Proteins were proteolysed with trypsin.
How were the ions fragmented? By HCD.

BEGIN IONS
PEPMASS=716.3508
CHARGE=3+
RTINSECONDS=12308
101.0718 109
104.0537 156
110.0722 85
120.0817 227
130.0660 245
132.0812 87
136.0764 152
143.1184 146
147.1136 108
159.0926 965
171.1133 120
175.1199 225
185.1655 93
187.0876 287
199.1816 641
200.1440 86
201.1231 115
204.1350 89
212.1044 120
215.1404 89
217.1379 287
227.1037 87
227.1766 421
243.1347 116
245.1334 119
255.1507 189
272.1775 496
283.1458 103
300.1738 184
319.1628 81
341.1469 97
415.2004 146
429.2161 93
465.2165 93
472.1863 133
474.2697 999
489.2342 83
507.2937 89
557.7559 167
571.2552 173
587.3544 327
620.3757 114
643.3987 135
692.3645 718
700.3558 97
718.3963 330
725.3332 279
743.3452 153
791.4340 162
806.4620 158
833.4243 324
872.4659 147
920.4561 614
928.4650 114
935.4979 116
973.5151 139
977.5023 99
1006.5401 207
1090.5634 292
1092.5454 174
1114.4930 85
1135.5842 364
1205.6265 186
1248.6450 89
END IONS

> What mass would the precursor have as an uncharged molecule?
In daltons, 2146.031, from (m/z − 1.00728) × 3.

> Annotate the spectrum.
101.0718 = immonium Q; 104.0537 = immonium M; 159.0926 = immonium W; 175.1199 = y1; 212.1044 = b2; 341.1469 = b3; 472.1863 = b4; 474.2697 = y4; 571.2552 = b5; 587.3544 = y5; 718.3963 = y6; 725.3332 = b7-H2O; 743.3452 = b7; 833.4243 = y7; 920.4561 = y8; 1090.5634 = y10

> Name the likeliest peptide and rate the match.
NPEMVTAWQGLSDMLPTTR - high, 99%

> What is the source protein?
Regulatory-associated protein of mTOR (RPTOR, Q8N122), residues 1105 to 1123.

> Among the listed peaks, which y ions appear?
y1, y4, y5, y6, y7, y8 and y10.